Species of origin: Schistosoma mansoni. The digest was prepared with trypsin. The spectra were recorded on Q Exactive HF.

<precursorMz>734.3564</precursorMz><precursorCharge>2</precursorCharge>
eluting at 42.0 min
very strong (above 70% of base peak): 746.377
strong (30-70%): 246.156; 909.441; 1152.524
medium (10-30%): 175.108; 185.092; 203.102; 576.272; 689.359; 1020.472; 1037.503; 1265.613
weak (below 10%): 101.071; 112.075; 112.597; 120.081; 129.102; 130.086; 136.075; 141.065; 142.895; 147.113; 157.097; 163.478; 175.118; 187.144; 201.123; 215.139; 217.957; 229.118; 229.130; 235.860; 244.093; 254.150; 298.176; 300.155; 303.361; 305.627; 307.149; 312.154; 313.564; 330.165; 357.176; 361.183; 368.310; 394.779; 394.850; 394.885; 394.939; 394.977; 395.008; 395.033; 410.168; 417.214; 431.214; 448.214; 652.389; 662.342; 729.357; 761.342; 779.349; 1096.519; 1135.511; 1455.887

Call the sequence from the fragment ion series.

Precursor: m/z 734.3564; charge: 2+; neutral mass: 1466.698 Da.

y ions in order from the C-terminus, measured from water plus a proton (19.018):
y1 175.118: +156.100 = R
y2 246.156: +71.038 = A
y3 361.183: +115.027 = D
y4 448.214: +87.031 = S
y5 576.272: +128.058 = Q
y6 689.359: +113.087 = L/I
y7 746.377: +57.018 = G
y8 909.441: +163.064 = Y
y9 1037.503: +128.062 = Q
y10 1152.524: +115.021 = D
y11 1265.613: +113.089 = L/I
Interval from the last y ion to the full peptide (MH+): 202.09 = perhaps A + M, or T + T (order unknown)

b ions read from the N-terminal end; the starting point is a proton (1.007):
b2 203.102: +202.095 = perhaps A + M, or T + T (order unknown)
b4 431.214: +228.112 = perhaps D + L/I, or E + V, or M + P (order unknown)
b? 779.349: +348.135 = a gap, not read here

Together the steps give <gap 202.095>LDQYGLQSDAR, with each open stretch written as its mass. L stands for leucine or isoleucine, which have the same mass.

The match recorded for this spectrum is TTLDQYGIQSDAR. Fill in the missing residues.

202.095: TT, 202.095 by calculation
Calculated mass 1466.700 Da; observed 1466.698 Da.

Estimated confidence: 0.99
Peak identities: 101.071 [imm(Q)]; 136.075 [imm(Y)]; 175.108 [a(2)]; 175.118 [y(1)]; 185.092 [b(2)-H2O]; 187.144 [TL-CO internal]; 201.123 [LD-CO internal]; 203.102 [b(2)]; 215.139 [TL internal]; 229.118 [LD internal]; 229.130 [y(2)-NH3]; 244.093 [DQ internal]; 246.156 [y(2)]; 298.176 [b(3)-H2O]; 312.154 [TLD-H2O internal]; 330.165 [TLD internal]; 357.176 [LDQ internal]; 361.183 [y(3)]; 431.214 [b(4)]; 448.214 [y(4)]; 576.272 [y(5)]; 689.359 [y(6)]; 729.357 [y(7)-NH3]; 746.377 [y(7)]; 761.342 [b(7)-H2O]; 779.349 [b(7)]; 909.441 [y(8)]; 1020.472 [y(9)-NH3]; 1037.503 [y(9)]; 1135.511 [y(10)-NH3]; 1152.524 [y(10)]; 1265.613 [y(11)]